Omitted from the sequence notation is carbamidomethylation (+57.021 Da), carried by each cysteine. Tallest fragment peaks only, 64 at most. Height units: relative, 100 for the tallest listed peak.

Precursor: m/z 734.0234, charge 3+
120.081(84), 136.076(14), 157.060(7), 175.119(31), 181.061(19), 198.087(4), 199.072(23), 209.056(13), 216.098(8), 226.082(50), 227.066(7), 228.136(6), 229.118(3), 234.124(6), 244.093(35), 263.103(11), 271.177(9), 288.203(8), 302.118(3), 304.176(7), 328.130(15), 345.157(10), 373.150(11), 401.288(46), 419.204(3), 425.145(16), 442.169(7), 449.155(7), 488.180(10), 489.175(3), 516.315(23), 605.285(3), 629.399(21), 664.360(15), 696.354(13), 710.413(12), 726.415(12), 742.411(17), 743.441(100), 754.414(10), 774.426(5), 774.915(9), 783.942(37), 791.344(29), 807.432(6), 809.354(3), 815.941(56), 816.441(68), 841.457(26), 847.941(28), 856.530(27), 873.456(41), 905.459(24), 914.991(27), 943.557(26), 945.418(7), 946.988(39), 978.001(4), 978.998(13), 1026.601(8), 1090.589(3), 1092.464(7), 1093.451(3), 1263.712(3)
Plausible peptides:
1) ENFDFRPGM[Oxidation]M[Oxidation]SINLDLLR 99%
Chemical formula: C95H150N26O30S2 | Bonds covered: 13 of 17 | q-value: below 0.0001 | Protein match: S-adenosylmethionine synthase 3 (SAM3, P43282) | Location: 339-356
Fragment annotation:
120.081 immonium F
175.119 y1
216.098 a2
226.082 b2-H2O
227.066 b2-NH3
228.136 int IN
229.118 int LD
244.093 b2
263.103 int FD
271.177 y2-NH3
288.203 y2
302.118 int PGM[Oxidation]
304.176 int FR
373.150 b3-H2O
401.288 y3
419.204 int DFR
449.155 int PGM[Oxidation]M[Oxidation]
488.180 b4-H2O
516.315 y4
629.399 y5
664.360 y12-CH4SO^2
696.354 y12^2
726.415 y6-NH3
743.441 y6
791.344 b6-H2O
809.354 b6
815.941 y14-CH4SO^2
816.441 y14-CH4SO^2 isotope
847.941 y14^2
856.530 y7
873.456 y15-CH4SO^2
905.459 y15^2
943.557 y8
945.418 b8-H2O
946.988 y16-CH4SO^2
978.998 y16^2
1026.601 y9-CH4SO
1090.589 y9
1092.464 b9-H2O
1093.451 b9-NH3

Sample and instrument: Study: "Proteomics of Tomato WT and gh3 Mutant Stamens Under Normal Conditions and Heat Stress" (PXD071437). The origin of the sample is Solanum lycopersicum. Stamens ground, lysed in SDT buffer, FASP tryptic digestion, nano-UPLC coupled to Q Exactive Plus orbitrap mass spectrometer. Sample details: strain: Micro-Tom; material: stamens from 10 mm floral buds. Peptides were produced with trypsin as the protease.